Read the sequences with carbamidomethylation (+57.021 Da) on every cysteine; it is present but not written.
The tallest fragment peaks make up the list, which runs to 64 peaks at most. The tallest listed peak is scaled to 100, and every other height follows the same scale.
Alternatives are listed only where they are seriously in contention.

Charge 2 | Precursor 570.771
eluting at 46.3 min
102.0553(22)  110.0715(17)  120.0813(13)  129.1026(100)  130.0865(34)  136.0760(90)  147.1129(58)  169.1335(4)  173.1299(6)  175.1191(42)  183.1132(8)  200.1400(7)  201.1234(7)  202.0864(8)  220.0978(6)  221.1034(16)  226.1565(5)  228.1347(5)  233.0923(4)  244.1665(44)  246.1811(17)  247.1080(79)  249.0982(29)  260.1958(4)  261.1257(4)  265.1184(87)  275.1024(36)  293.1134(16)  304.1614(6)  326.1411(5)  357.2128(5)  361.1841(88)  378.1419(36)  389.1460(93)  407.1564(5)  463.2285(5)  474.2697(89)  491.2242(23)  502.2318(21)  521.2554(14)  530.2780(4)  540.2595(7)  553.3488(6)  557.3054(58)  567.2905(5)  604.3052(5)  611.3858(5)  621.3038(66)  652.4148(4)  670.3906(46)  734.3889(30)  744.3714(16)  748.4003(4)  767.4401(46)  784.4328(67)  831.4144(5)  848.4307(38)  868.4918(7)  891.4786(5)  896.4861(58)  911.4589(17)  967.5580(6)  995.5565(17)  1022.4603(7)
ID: EYNLM[Oxidation]IGER
Conf.: confident
Calculated monoisotopic mass: 1139.5281 Da
Intensity explained: 54%
Backbone bonds with an ion: 7 of 8
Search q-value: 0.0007
Neutral mass: 1139.527 Da
Order not fixed by the main ion series: E1-Y2
Identified fragments:
102.0553(22)(a1)  110.0715(17)(?)  120.0813(13)(?)  129.1026(100)(?)  130.0865(34)(?)  136.0760(90)(imm Y)  147.1129(58)(?)  169.1335(4)(?)  173.1299(6)(?)  175.1191(42)(y1)  183.1132(8)(?)  200.1400(7)(NL-CO internal)  201.1234(7)(?)  202.0864(8)(?)  220.0978(6)(?)  221.1034(16)(?)  226.1565(5)(?)  228.1347(5)(NL internal)  233.0923(4)(?)  244.1665(44)(?)  246.1811(17)(?)  247.1080(79)(?)  249.0982(29)(?)  260.1958(4)(?)  261.1257(4)(LM[Oxidation] internal)  265.1184(87)(a2)  275.1024(36)(b2-H2O)  293.1134(16)(b2)  304.1614(6)(y2)  326.1411(5)(?)  357.2128(5)(?)  361.1841(88)(y3)  378.1419(36)(?)  389.1460(93)(b3-H2O)  407.1564(5)(b3)  463.2285(5)(?)  474.2697(89)(y4)  491.2242(23)(?)  502.2318(21)(b4-H2O)  521.2554(14)(?)  530.2780(4)(?)  540.2595(7)(?)  553.3488(6)(?)  557.3054(58)(y5-CH4SO)  567.2905(5)(?)  604.3052(5)(?)  611.3858(5)(?)  621.3038(66)(y5)  652.4148(4)(?)  670.3906(46)(y6-CH4SO)  734.3889(30)(y6)  744.3714(16)(?)  748.4003(4)(?)  767.4401(46)(?)  784.4328(67)(y7-CH4SO)  831.4144(5)(?)  848.4307(38)(y7)  868.4918(7)(?)  891.4786(5)(?)  896.4861(58)(?)  911.4589(17)(?)  967.5580(6)(?)  995.5565(17)(?)  1022.4603(7)(?)

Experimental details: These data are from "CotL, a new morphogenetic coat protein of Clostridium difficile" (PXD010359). The specimen is from Clostridioides difficile 630. Sample details: strain: 630; material: spores; extract: total spore proteins, urea 8 M. Protease: trypsin. MS instrument: Q Exactive HF | fragmentation: HCD.